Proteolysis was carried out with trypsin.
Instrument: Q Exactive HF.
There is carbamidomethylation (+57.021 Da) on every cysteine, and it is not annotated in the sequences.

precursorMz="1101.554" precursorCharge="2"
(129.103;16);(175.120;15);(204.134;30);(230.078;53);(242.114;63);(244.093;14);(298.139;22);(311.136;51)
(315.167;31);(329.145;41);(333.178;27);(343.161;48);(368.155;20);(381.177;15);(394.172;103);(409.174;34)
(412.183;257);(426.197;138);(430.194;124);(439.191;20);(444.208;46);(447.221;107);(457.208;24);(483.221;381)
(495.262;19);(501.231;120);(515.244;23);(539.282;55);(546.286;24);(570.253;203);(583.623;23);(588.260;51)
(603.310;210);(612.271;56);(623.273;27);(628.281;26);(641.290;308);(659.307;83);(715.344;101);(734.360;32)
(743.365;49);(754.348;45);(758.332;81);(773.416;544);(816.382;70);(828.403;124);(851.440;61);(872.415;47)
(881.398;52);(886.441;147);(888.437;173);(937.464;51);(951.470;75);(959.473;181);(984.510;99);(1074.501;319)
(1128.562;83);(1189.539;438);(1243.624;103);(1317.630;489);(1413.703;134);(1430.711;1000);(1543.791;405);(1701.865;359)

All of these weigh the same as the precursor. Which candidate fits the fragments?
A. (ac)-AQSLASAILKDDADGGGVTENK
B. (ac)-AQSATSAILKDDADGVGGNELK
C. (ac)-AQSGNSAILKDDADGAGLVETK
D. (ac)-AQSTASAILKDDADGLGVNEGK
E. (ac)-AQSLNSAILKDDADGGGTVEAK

D. The number of matched b and y ions is 3 for A, 18 for B, 3 for C, 24 for D and 4 for E.

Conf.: confident
Fragment ions: 204.134 is y2 | 333.178 is y3 | 447.221 is y4 | 546.286 is y5 | 603.310 is y6 | 773.416 is y8 | 888.437 is y9 | 959.473 is y10 | 1074.501 is y11 | 1189.539 is y12 | 1317.630 is y13 | 1430.711 is y14 | 1543.791 is y15 | 1701.865 is y17 | 851.440 is y17²⁺ | 937.464 is y19²⁺ | 242.114 is b2 | 329.145 is b3 | 430.194 is b4 | 501.231 is b5 | 588.260 is b6 | 659.307 is b7 | 1243.624 is b12 | 715.344 is b14²⁺ | 129.103 is y1-H2O | 315.167 is y3-H2O | 1413.703 is y14-NH3 | 311.136 is b3-H2O | 412.183 is b4-H2O | 483.221 is b5-H2O | 570.253 is b6-H2O | 641.290 is b7-H2O | 244.093 is internal-NE | 343.161 is internal-VNE